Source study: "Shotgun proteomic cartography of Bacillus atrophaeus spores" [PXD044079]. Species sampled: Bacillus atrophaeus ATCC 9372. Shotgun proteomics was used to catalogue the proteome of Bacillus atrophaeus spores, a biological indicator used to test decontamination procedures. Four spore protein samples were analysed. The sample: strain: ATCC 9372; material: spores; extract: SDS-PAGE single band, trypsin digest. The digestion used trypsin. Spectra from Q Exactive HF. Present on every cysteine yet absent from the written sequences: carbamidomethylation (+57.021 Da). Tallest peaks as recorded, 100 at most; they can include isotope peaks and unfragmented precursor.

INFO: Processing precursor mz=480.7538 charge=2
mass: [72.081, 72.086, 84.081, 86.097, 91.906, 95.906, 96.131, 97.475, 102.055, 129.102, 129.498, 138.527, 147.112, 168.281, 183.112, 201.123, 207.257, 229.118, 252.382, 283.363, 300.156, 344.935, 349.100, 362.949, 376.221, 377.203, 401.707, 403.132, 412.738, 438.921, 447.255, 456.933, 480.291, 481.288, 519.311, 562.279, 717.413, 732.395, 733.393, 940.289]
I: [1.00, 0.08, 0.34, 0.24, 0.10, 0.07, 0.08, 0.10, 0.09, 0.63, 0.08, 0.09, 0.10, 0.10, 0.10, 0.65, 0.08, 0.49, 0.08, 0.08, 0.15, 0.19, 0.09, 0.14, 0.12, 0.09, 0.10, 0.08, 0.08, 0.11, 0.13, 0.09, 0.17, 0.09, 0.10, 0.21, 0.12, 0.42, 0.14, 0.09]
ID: VEAVDATQK
Match confidence: 99%
Runners-up: none
Molecular formula: C40H69N11O16 | Calculated monoisotopic mass: 959.4924 Da | Protein: Lipoprotein (BATR1942_14285, A0ABN3ZES5) | Protein positions: 159-167 | Taxon: Bacillus atrophaeus | Precursor neutral mass: 959.493 Da | Stretches of unproven order: V1-E2, T7-Q8
Peak annotations:
ion	m/z
y1	147.112
y3	376.221
y4	447.255
y5	562.279
y7	732.395
b2	229.118
b3	300.156
y1-H2O	129.102
a2	201.123
immonium V	72.081
immonium K-NH3	84.081
immonium E	102.055
y7 M+1	733.393